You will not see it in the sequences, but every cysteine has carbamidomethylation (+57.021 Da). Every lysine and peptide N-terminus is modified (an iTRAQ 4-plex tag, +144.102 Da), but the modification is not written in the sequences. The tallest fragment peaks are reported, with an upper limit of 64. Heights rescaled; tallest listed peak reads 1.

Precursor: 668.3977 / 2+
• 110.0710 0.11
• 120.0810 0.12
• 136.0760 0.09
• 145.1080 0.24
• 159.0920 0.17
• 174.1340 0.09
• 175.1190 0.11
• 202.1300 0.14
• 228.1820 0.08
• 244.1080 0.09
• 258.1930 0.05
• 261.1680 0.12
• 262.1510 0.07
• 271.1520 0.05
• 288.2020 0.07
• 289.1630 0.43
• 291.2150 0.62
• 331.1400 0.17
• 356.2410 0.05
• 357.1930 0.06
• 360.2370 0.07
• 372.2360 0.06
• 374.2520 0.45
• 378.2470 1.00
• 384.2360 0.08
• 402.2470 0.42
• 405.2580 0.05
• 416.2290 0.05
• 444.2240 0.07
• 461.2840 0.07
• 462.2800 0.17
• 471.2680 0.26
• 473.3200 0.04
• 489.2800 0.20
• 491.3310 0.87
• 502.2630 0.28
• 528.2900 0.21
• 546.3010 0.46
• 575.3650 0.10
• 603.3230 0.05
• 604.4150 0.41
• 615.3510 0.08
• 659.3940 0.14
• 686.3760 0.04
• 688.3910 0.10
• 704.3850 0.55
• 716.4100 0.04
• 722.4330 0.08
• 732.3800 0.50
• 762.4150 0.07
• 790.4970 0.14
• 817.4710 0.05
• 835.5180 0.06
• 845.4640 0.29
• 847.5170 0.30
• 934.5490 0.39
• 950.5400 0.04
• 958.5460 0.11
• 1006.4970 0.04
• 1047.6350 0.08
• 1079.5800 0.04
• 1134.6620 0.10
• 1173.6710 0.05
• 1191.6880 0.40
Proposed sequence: GSLSGWILSK - 99%
Mods: only the fixed ones; Theoretical neutral mass: 1334.7802 Da; Precursor error: +0.5 ppm; Intensity explained: 79%; Protein: Calnexin (Canx, P35564); Position in protein: 79-88; Residues the ladder does not order: none
Marked peaks: intact tag (145.1080); imm. W (159.0920); a1 (174.1340); b1 (202.1300); int GW (244.1080); a2 (261.1680); b2-H2O (271.1520); b2 (289.1630); y1 (291.2150); int SGW (331.1400); int GWI (357.1930); y2-H2O (360.2370); a3 (374.2520); y2 (378.2470); b3-H2O (384.2360); b3 (402.2470); int LSGW (444.2240); a4 (461.2840); b4-H2O (471.2680); y3-H2O (473.3200); b4 (489.2800); y3 (491.3310); b5-H2O (528.2900); b5 (546.3010); y4 (604.4150); prec-H2O^2 (659.3940); a6 (704.3850); b6 (732.3800); y5 (790.4970); a7 (817.4710); b7 (845.4640); y6 (847.5170); y7 (934.5490); b8 (958.5460); y8 (1047.6350); y9 (1134.6620)

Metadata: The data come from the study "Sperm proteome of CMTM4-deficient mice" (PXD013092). This sample is of Mus musculus origin. The sample: material: sperm; itraq mix: Cmtm4 knockout and wild type. Protease used: trypsin. The peptides were measured on Q Exactive.